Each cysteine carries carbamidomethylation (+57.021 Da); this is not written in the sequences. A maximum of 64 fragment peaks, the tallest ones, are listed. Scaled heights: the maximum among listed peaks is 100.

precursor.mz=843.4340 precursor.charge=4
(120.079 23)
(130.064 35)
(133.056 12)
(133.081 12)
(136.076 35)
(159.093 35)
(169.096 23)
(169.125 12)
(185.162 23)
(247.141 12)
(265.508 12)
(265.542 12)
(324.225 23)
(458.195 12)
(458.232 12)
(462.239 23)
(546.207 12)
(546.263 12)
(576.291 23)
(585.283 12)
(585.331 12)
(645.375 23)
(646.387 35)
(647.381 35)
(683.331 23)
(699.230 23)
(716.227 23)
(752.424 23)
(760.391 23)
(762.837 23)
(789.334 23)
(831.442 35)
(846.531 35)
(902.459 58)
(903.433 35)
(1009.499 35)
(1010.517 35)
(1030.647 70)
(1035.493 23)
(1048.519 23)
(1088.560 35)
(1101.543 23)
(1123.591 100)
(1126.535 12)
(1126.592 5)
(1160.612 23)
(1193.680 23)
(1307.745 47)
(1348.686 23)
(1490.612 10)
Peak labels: 645.375: y5, 760.391: y6, 831.442: y7, 902.459: y8, 1088.560: y9, 1348.686: y11, 1009.499: b11, 324.225: internal IPI, 120.079: Imm-F, 136.076: Imm-Y, 159.093: Imm-W
Sequence: RPVSGGGTEPAIPIIFSNNDFLWAADYPLPR (60%); else another sequence or form (40%)
Measured neutral mass: 3369.707 Da

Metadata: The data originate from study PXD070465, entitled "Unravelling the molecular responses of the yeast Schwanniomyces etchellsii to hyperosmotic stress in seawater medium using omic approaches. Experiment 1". Recorded for this sample: organism: Schwanniomyces etchellsii; strain: CECT 11406; material: yeast cells. Proteolytic enzyme: trypsin. Recorded on TripleTOF 6600+.